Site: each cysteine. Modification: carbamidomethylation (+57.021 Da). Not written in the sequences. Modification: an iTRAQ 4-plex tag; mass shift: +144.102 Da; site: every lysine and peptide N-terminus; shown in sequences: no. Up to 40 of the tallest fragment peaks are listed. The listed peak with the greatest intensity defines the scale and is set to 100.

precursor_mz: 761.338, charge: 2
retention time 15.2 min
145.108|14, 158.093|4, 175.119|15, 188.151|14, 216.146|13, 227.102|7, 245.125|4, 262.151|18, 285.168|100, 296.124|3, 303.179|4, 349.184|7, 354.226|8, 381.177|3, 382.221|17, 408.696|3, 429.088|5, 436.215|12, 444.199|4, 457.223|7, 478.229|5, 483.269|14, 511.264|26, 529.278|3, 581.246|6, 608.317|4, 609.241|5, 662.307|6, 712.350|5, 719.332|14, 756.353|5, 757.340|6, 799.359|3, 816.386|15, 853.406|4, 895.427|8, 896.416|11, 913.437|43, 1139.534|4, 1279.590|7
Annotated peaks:
| m/z | ion |
|---|---|
| 285.168 | b2-H3PO4 |
| 913.437 | y9 |
| 511.264 | b4-H3PO4 |
| 262.151 | y2 |
| 382.221 | b3-H3PO4 |
| 175.119 | y1 |
| 816.386 | y8 |
| 188.151 | a1 |
| 145.108 | intact tag |
| 719.332 | y7 |
| 216.146 | b1 |
| 436.215 | y4 |
| 896.416 | y9-NH3 |
| 895.427 | y9-H2O |
| 457.223 | y9(2+) |
| 227.102 | int(PE) |
| 349.184 | y3 |
| 581.246 | a4 |
| 662.307 | y6 |
| 609.241 | b4 |
| 478.229 | int(PEPPG) |
| 712.350 | p-H3PO4(2+) |
| 158.093 | y1-NH3 |
| 1139.534 | y11 |
| 608.317 | b5-H3PO4 |
| 245.125 | y2-NH3 |
| 799.359 | y8-NH3 |
| 408.696 | y8(2+) |
| 381.177 | int(EPPG) |
ID: AS(ph)PEPPGPESSSR
Probability correct: 0.99
Modified residues: phosphorylation on S2 | Chemical formula: C57[13C]3H97N17[15N]O26P | Calculated monoisotopic mass: 1520.6630 Da | Share of listed intensity explained: 86% | Backbone bonds with an ion: 10 of 12 | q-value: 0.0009 | Protein: 182 kDa tankyrase-1-binding protein (TNKS1BP1, Q9C0C2) | Protein positions: 671-683 | Precursor neutral mass: 1520.661 Da

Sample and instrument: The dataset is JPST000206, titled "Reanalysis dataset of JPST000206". organism=Homo sapiens. The sample: strain: HCT116; material: cells; extract: IMAC phosphopeptide enrichment; itraq mix: metastatic clone (116, 117) and non-metastatic parent clone (114, 115). Cleaved with trypsin. Spectrometer: LTQ Orbitrap Velos.